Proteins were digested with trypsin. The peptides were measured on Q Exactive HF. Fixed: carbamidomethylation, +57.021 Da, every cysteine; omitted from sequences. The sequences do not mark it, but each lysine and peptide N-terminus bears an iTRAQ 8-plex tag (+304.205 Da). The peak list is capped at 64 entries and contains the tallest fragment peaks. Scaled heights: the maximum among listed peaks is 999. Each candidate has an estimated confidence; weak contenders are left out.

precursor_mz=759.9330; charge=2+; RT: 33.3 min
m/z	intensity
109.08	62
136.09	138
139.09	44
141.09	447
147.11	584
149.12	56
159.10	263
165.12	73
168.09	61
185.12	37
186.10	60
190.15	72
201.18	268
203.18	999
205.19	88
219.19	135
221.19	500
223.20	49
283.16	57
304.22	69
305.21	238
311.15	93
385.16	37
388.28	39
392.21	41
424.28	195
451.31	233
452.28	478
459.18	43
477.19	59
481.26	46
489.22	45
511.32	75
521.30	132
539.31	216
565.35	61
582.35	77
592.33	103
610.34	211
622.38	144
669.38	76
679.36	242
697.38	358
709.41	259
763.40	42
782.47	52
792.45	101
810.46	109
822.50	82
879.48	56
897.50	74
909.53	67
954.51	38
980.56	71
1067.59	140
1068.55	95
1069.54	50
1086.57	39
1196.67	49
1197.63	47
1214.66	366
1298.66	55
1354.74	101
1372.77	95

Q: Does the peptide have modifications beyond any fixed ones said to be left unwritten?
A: The answer is no.

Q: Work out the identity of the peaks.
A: 305.21 = cleaved tag; 424.28 = a1; 451.31 = y1; 452.28 = b1; 511.32 = a2; 521.30 = b2-H2O; 539.31 = b2; 565.35 = y2; 582.35 = a3; 592.33 = b3-H2O; 610.34 = b3; 622.38 = y3; 669.38 = a4; 679.36 = b4-H2O; 697.38 = b4; 709.41 = y4; 782.47 = a5; 792.45 = b5-H2O; 810.46 = b5; 822.50 = y5; 879.48 = b6-H2O; 897.50 = b6; 909.53 = y6; 954.51 = b7; 980.56 = y7; 1067.59 = y8; 1068.55 = b8

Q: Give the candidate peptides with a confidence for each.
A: FSASISGNK, 0.99

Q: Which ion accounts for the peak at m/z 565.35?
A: m/z 565.35 is identified as y2, representing the last 2 residues (NK), charge 1+.